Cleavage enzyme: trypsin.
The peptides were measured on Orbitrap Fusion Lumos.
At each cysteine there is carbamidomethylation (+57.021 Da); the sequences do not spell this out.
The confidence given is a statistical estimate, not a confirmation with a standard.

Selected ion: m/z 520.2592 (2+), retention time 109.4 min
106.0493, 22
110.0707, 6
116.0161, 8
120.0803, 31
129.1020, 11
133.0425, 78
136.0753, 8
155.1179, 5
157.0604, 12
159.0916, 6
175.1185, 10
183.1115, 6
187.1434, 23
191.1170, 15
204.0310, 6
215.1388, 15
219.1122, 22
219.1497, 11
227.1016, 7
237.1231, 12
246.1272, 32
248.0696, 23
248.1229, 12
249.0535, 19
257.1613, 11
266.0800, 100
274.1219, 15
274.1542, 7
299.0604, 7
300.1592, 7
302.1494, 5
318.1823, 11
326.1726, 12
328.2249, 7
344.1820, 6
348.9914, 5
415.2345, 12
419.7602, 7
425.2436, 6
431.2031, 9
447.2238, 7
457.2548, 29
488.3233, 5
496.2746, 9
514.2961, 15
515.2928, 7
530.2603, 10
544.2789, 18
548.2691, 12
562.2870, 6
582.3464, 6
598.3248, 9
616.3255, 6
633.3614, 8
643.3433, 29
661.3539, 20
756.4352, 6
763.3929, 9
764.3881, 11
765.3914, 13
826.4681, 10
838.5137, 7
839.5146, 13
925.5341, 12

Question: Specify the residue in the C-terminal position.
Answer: Residue: serine (S).

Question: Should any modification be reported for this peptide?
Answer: No modifications to list.

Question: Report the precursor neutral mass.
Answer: Evaluating 2 × (m/z − 1.00728) gives 1038.504 Da.

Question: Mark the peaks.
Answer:
106.0493	y1
266.0800	y2
219.1122	b2
318.1823	b3
447.2238	b4
548.2691	b5
661.3539	b6
248.0696	y2-H2O
530.2603	b5-H2O
643.3433	b6-H2O
756.4352	b7-H2O
191.1170	a2
633.3614	a6
326.1726	int(ETL-H2O)
328.2249	int(TLI)
344.1820	int(ETL)
120.0803	immonium F
133.0425	immonium C(cam)

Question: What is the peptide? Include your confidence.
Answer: FAVETLICS
Confidence: 99%

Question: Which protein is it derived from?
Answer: Integral membrane protein 2B (ITM2B, Q9Y287), residues 258 to 266.

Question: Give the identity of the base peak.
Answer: m/z 266.0800 represents y2, namely the last 2 residues (CS), charge 1+.

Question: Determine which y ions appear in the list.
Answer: y1 and y2.

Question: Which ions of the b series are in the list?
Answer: b2, b3, b4, b5 and b6.